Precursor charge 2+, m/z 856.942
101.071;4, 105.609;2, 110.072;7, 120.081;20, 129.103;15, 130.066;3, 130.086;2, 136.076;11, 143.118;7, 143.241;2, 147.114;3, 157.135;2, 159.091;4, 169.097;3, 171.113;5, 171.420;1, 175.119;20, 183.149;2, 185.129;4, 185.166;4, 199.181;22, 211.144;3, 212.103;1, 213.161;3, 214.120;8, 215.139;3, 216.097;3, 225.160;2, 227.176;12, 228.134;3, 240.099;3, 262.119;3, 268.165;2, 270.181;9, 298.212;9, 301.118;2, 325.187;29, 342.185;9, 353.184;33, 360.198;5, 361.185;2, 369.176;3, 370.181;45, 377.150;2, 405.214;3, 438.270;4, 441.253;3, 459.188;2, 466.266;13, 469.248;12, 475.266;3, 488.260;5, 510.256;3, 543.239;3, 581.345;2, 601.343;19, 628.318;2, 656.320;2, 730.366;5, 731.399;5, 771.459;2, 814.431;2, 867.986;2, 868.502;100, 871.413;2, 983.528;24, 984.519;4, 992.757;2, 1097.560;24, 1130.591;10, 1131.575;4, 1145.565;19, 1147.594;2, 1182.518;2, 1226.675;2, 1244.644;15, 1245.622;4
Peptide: C[Pyro-carbamidomethyl]LIVNFDPAVIQANR (leaning, 70%)
Observed mass: 1711.869 Da
Peak labels:
868.502	y(8)
370.181	b(3)
983.528	y(9)
199.181	LI-CO internal
120.081	imm. F
175.119	y(1)
601.343	y(5)
1244.644	y(11)
469.248	b(4)
227.176	LI internal
1130.591	y(10)
342.185	a(3)
214.120	VN internal
143.118	AV-CO internal
730.366	b(6)
360.198	y(3)
488.260	y(4)
171.113	AV internal
185.166	IV-CO internal
101.071	imm. Q
169.097	PA internal
262.119	NF internal
441.253	a(4)
213.161	IV internal
771.459	y(7)
268.165	PAV internal

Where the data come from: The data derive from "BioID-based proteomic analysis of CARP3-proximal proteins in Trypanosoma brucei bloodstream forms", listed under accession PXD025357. Sample source (organism): Trypanosoma brucei. The sample: material: cells; time: bloodstream form. The enzyme used for digestion was trypsin. Mass spectrometer: Q Exactive. Peaks come from MaxQuant's processed lists, in which most multiply charged fragments are given as 1+.